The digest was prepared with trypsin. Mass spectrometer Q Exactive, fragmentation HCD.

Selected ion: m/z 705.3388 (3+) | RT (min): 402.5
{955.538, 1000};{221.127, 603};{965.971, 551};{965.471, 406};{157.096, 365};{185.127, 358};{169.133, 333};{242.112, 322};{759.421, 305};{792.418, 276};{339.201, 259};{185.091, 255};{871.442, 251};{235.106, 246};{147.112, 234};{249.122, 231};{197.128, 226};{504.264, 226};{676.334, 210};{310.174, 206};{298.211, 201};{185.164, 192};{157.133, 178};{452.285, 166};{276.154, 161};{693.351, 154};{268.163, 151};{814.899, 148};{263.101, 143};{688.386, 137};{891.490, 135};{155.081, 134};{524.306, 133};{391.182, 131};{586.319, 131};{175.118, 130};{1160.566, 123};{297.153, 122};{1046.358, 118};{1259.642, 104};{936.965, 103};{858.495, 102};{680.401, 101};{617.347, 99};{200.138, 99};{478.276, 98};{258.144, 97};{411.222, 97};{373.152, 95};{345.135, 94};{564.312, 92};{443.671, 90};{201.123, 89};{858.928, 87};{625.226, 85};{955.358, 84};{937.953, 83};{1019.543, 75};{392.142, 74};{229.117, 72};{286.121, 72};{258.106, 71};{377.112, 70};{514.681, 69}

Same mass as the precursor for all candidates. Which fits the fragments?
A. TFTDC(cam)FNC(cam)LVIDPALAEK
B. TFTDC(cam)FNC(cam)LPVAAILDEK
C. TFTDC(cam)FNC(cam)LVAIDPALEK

Answer: B

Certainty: 99%
Peak identities: 147.112 y1+, 276.154 y2+, 391.182 y3+, 504.264 y4+, 617.347 y5+, 688.386 y6+, 759.421 y7+, 858.495 y8+, 955.538 y9+, 478.276 y9++, 249.122 b2+, 625.226 b5+, 1046.358 b8+, 258.144 y2-H2O+, 221.127 a2+, 268.163 internal-PVA, 298.211 internal-AIL, 339.201 internal-PVAA, 377.112 internal-TDC(cam), 452.285 internal-PVAAI
Probably co-isolated: DFEQVVEFIER/2 at m/z 705.85, with 175.118 y1+, 263.101 b2+, 392.142 b3+, 564.312 y4+, 693.351 y5+, 792.418 y6+, 891.490 y7+, 1019.543 y8+